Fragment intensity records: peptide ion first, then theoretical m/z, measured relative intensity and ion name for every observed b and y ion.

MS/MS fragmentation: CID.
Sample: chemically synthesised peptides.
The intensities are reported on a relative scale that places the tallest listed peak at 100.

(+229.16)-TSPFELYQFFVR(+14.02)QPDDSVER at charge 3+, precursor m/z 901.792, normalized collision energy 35
{1107.557, 100} b16++; {1050.044, 74} b15++;
{490.262, 41} y4; {605.289, 31} y5;
{1265.129, 28} b19++; {791.414, 21} b5;
{1143.563, 21} y18++; {1187.079, 21} y19++;
{817.369, 13} y7; {956.981, 10} y15++;
{944.004, 9} b13++; {904.498, 8} b6;
{818.908, 7} y13++; {1151.073, 7} b17++;
{1195.620, 7} b8; {418.250, 6} b2;
{879.974, 6} b12++; {1067.561, 6} b7;
{1200.607, 6} b18++; {945.427, 5} y8;
{331.218, 3} b1; {662.371, 3} b4;
{1342.688, 3} b9; {1588.825, 3} b11;
{473.217, 2} y8++; {720.316, 2} y6;
{1021.503, 2} y16++; {1489.756, 2} b10;
{681.344, 1} y11++; {754.878, 1} y12++;
{992.530, 1} b14++

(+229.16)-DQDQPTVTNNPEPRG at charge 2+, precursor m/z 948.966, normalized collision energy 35
{588.283, 100} b3; {1309.650, 66} y12;
{1181.591, 42} y11; {716.341, 29} b4;
{884.422, 22} y8; {1568.739, 20} b12;
{329.193, 18} y3; {345.197, 16} b1;
{1552.735, 16} y14; {1013.510, 13} b7;
{1342.644, 12} b10; {911.450, 7} b14++;
{473.256, 6} b2; {555.289, 6} y5;
{669.331, 5} y6; {783.374, 5} y7;
{914.442, 5} b6; {1084.538, 5} y10;
{1228.601, 5} b9; {1114.558, 4} b8;
{1424.676, 4} y13; {983.490, 3} y9;
{776.871, 2} y14++; {813.394, 2} b5

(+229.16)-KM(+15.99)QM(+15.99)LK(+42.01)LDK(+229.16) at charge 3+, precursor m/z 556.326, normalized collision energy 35
{588.838, 100} b7++; {532.296, 74} b6++;
{491.303, 71} y2; {604.387, 68} y3;
{376.276, 24} y1; {646.351, 22} b8++;
{390.701, 21} b4++; {447.243, 21} b5++;
{774.492, 20} y4; {387.750, 11} y4++;
{517.810, 11} y6++; {505.301, 8} b2;
{444.292, 7} y5++; {887.576, 7} y5;
{581.839, 6} y7++; {633.359, 5} b3;
{780.395, 5} b4; {893.479, 5} b5;
{317.183, 3} b3++; {358.265, 2} b1;
{655.357, 2} y8++

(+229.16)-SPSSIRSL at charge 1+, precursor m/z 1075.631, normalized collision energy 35
{857.504, 100} b6; {944.536, 54} b7;
{759.436, 53} y7; {701.403, 39} b5;
{588.319, 34} b4; {501.287, 12} b3;
{575.351, 11} y5; {488.319, 9} y4;
{317.202, 8} b1; {662.383, 5} y6;
{375.235, 4} y3

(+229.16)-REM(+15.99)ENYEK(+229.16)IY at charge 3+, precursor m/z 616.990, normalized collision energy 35
{652.423, 100} y3; {599.274, 97} b7++;
{781.466, 63} y4; {777.903, 53} b8++;
{1058.572, 40} y6; {396.200, 37} b4++;
{453.221, 33} b5++; {944.529, 33} y5;
{258.161, 20} b2++; {295.165, 13} y2;
{529.790, 13} y6++; {331.678, 10} b3++;
{386.271, 10} b1; {667.829, 10} y8++;
{834.445, 10} b9++; {472.768, 7} y5++;
{515.314, 7} b2; {594.311, 7} y7++;
{1187.615, 7} y7; {182.081, 3} y1;
{193.639, 3} b1++; {391.237, 3} y4++;
{791.392, 3} b4; {905.435, 3} b5;
{1197.541, 3} b7; {1334.650, 3} y8

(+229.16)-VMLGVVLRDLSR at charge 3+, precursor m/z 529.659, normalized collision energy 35
{606.870, 100} b9++; {630.385, 42} b4;
{375.235, 36} y3; {706.928, 32} b11++;
{729.453, 28} b5; {629.869, 26} y11++;
{490.262, 13} y4; {663.412, 11} b10++;
{828.521, 10} b6; {549.357, 9} b8++;
{175.119, 8} y1; {460.279, 7} b2;
{329.239, 6} b1; {573.363, 5} b3;
{507.806, 3} y9++; {262.151, 2} y2;
{380.227, 2} y6++; {564.348, 2} y10++;
{941.606, 2} b7; {429.761, 1} y7++

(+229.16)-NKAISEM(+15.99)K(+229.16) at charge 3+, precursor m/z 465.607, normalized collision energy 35
{370.197, 100} y4++; {739.386, 86} y4;
{543.345, 78} b3; {328.718, 57} b4++;
{656.429, 46} b4; {376.276, 33} y1;
{523.311, 31} y2; {272.176, 27} b3++;
{472.308, 26} b2; {426.739, 25} y5++;
{372.234, 16} b5++; {326.681, 14} y3++;
{436.756, 13} b6++; {510.273, 12} b7++;
{262.159, 10} y2++; {652.354, 10} y3;
{743.461, 8} b5; {852.470, 3} y5;
{526.305, 2} y7++; {188.642, 1} y1++;
{236.658, 1} b2++; {344.213, 1} b1;
{872.504, 1} b6

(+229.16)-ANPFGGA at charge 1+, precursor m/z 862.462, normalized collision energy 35
{415.250, 100} b2; {659.371, 58} b4;
{716.393, 58} b5; {773.414, 47} b6;
{301.207, 25} b1; {512.303, 16} b3;
{448.219, 15} y5; {562.262, 15} y6;
{351.166, 2} y4

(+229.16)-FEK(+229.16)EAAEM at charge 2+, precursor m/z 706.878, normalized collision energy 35
{632.353, 100} b7++; {567.832, 60} b6++;
{532.313, 38} b5++; {496.794, 36} b4++;
{506.281, 11} b2; {907.476, 11} y6;
{518.763, 7} y7++; {1036.518, 7} y7;
{377.239, 5} b1; {1134.656, 3} b6;
{550.218, 2} y5; {992.582, 2} b4;
{1063.619, 2} b5; {863.539, 1} b3

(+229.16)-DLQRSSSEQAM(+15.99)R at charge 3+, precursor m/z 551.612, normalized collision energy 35
{666.341, 100} b10++; {345.197, 67} b1;
{566.793, 67} b8++; {630.823, 67} b9++;
{654.820, 67} y11++; {371.724, 33} b4++;
{521.250, 33} y4; {739.859, 33} b11++

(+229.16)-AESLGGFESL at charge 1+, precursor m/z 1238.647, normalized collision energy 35
{1020.520, 100} b8; {1107.552, 51} b9;
{891.477, 50} b7; {744.409, 35} b6;
{630.366, 27} b4; {687.387, 24} b5;
{517.282, 22} b3; {430.250, 17} b2;
{938.447, 1} y9

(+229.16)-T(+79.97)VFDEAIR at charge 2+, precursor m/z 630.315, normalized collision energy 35
{488.283, 100} y4; {772.348, 68} b4;
{849.446, 43} y7; {359.240, 32} y3;
{750.378, 23} y6; {901.391, 23} b5;
{603.310, 21} y5; {411.184, 18} b1;
{1085.512, 14} b7; {972.428, 12} b6;
{657.321, 8} b3; {510.253, 7} b2;
{288.203, 3} y2; {375.693, 3} y6++;
{425.227, 3} y7++

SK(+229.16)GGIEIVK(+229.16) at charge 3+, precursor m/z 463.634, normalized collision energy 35
{376.276, 100} y1; {475.344, 99} y2;
{444.292, 70} y6++; {457.779, 47} b7++;
{588.428, 45} y3; {445.297, 40} b2;
{401.237, 39} b6++; {336.716, 15} b5++;
{507.313, 15} b8++; {672.424, 13} b5;
{717.471, 13} y4; {359.239, 11} y4++;
{415.781, 7} y5++; {559.340, 6} b4;
{801.467, 5} b6; {238.176, 4} y2++;
{502.319, 4} b3; {280.174, 3} b4++;
{472.803, 3} y7++; {188.642, 2} y1++;
{294.718, 2} y3++; {651.431, 2} y8++;
{251.663, 1} b3++

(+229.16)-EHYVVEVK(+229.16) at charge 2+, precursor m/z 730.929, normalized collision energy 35
{703.455, 100} y4; {802.524, 81} y5;
{1102.646, 78} y7; {986.514, 74} b6;
{659.335, 68} b3; {758.403, 65} b4;
{965.587, 64} y6; {376.276, 61} y1;
{475.344, 60} y2; {857.472, 58} b5;
{1085.583, 56} b7; {604.387, 55} y3;
{359.213, 54} b1; {496.272, 45} b2;
{551.827, 9} y7++; {543.295, 3} b7++;
{401.765, 1} y5++